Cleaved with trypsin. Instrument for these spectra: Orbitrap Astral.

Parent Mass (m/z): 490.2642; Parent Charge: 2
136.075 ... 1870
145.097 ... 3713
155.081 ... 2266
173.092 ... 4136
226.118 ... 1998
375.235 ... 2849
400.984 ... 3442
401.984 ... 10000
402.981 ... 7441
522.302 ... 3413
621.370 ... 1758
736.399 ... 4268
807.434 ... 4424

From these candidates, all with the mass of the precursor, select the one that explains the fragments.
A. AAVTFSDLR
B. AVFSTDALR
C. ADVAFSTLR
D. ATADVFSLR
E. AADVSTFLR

D, sequence ATADVFSLR. Ion matches (b and y): 0 for A, 0 for B, 0 for C, 6 for D and 0 for E.

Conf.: secure, 99%
Assignments: [(145.10, "a2"), (155.08, "b2-H2O"), (173.09, "b2"), (226.12, "b3-H2O"), (375.24, "y3"), (522.30, "y4"), (621.37, "y5"), (736.40, "y6"), (807.43, "y7")]